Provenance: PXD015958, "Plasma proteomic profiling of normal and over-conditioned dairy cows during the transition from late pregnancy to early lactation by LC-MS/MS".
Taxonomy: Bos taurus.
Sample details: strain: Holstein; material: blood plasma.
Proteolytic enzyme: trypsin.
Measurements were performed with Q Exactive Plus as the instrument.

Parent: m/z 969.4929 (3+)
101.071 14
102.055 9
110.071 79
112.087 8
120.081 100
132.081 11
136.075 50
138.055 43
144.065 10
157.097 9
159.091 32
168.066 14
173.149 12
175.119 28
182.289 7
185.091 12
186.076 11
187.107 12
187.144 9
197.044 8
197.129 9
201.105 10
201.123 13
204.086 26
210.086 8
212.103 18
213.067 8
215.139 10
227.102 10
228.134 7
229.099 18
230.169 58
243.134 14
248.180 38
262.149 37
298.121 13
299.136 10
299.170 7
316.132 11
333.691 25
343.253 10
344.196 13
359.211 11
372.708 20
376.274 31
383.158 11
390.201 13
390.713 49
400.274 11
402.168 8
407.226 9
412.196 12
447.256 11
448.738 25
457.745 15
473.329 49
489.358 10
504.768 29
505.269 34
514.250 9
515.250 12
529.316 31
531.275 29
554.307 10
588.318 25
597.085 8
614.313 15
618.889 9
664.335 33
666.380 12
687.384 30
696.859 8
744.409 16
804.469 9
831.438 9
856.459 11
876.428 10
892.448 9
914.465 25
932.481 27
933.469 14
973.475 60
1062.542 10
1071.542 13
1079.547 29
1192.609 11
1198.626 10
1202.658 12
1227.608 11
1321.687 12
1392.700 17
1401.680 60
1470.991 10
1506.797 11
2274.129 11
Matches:
1. (tmt)-GTEAVGSTFLEAIPMSLPPDVEFNR, probability 0.99
Modifications: a TMT 6/10/11-plex tag on the N-terminus | Elemental formula: C127[13C]4H205N30[15N]O41S | Intensity explained: 33% | Bond coverage: 13 of 24 | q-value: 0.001 | Protein: Alpha-1-antiproteinase (SERPINA1, P34955) | Protein positions: 366-390 | Taxon: Bos taurus | Residues the ladder does not order: G1-A4, L10-E11, P14-L17, P19-D20, V21-N24
Interpreted peaks: immonium F = 120.081; y8 = 973.475; y12 = 1401.680; tag ion = 230.169; y5 = 664.335; b5 = 687.384; b9 = 1079.547; y1 = 175.119; b8 = 932.481; y16(2+) = 914.465; b4 = 588.318; b12 = 1392.700; b6 = 744.409; internal-FLE = 390.201; internal-PMS-18 = 298.121; b11 = 1321.687; internal-PMS = 316.132; y7 = 876.428; b7 = 831.438; immonium E = 102.055; immonium R-17 = 112.087; internal-AVG = 228.134